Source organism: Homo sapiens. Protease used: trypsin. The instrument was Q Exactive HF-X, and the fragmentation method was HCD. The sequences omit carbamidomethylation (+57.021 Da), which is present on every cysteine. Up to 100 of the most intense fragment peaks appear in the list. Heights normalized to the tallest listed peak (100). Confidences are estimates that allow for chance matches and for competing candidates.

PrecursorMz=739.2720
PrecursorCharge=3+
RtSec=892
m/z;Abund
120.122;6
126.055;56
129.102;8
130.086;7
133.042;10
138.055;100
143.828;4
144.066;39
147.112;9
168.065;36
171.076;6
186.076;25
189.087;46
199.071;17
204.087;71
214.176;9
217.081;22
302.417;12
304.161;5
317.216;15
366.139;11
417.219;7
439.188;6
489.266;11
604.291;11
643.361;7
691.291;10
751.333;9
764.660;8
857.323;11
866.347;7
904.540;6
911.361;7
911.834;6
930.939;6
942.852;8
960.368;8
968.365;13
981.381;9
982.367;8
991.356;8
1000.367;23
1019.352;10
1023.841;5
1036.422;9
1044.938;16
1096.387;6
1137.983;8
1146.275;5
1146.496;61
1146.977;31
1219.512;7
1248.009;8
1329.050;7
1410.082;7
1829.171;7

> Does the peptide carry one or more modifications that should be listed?
Yes, the peptide has oxidation on M15.

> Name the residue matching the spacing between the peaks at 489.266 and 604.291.
The interval measures 115.025 and matches aspartate (D), residue mass 115.027.

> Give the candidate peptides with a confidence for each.
1) DTDGDGRGDACDDDM[+15.9949]DGDGIK	99%

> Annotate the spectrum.
129.10 is y1-H2O | 130.09 is y1-NH3 | 133.04 is imm(C(cam)) | 147.11 is y1 | 189.09 is a2 | 199.07 is b2-H2O | 217.08 is b2 | 317.22 is y3 | 489.27 is y5 | 604.29 is y6 | 751.33 is y7 | 866.35 is y8 | 942.85 is y18²⁺ | 960.37 is b10 | 968.37 is y19-CH4SO²⁺ | 981.38 is y9 | 991.36 is y19-H2O²⁺ | 1000.37 is y19²⁺